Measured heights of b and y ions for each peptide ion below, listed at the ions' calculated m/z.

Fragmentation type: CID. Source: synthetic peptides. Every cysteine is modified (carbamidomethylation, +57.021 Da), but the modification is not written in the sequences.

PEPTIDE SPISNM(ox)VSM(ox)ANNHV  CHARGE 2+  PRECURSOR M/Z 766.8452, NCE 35
ion 554.27: 285 "y5"
ion 574.74: 285 "y10++"
ion 701.30: 285 "y6"
ion 708.31: 285 "b13++"
ion 723.33: 285 "y13++"
ion 745.35: 428 "b7"
ion 788.34: 999 "y7"
ion 887.40: 428 "y8"

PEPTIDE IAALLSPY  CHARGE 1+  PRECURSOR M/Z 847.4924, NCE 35
ion 256.17: 70 "b3"
ion 279.13: 113 "y2"
ion 366.17: 127 "y3"
ion 369.25: 267 "b4"
ion 479.25: 42 "y4"
ion 482.33: 310 "b5"
ion 569.37: 999 "b6"
ion 592.33: 42 "y5"
ion 663.37: 70 "y6"
ion 666.42: 155 "b7"
ion 734.41: 28 "y7"

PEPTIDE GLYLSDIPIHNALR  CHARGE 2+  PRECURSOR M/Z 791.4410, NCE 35
ion 288.20: 20 "y2"
ion 334.18: 80 "b3"
ion 359.24: 10 "y3"
ion 410.74: 30 "y7++"
ion 447.26: 40 "b4"
ion 467.29: 20 "y8++"
ion 473.28: 60 "y4"
ion 534.29: 30 "b5"
ion 568.31: 40 "y10++"
ion 610.34: 100 "y5"
ion 624.86: 90 "y11++"
ion 649.32: 80 "b6"
ion 706.39: 110 "y12++"
ion 723.43: 20 "y6"
ion 762.40: 220 "b7"
ion 820.48: 999 "y7"
ion 859.46: 30 "b8"
ion 933.56: 170 "y8"
ion 972.54: 20 "b9"
ion 1048.59: 120 "y9"
ion 1109.60: 60 "b10"
ion 1135.62: 220 "y10"
ion 1223.64: 20 "b11"
ion 1248.71: 30 "y11"
ion 1294.68: 10 "b12"
ion 1407.76: 40 "b13"

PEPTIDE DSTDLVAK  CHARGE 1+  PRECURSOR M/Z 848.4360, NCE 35
ion 304.11: 100 "b3"
ion 317.22: 220 "y3"
ion 419.14: 260 "b4"
ion 430.30: 529 "y4"
ion 532.22: 849 "b5"
ion 545.33: 110 "y5"
ion 631.29: 729 "b6"
ion 646.38: 110 "y6"
ion 702.33: 380 "b7"
ion 733.41: 999 "y7"

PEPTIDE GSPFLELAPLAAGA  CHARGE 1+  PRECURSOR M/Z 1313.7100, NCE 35
ion 499.29: 270 "y6"
ion 570.32: 90 "y7"
ion 631.31: 10 "b6"
ion 683.41: 30 "y8"
ion 744.39: 40 "b7"
ion 812.45: 30 "y9"
ion 815.43: 390 "b8"
ion 912.48: 40 "b9"
ion 925.54: 20 "y10"
ion 1025.57: 150 "b10"
ion 1096.60: 639 "b11"
ion 1167.64: 999 "b12"
ion 1169.66: 120 "y12"
ion 1224.66: 310 "b13"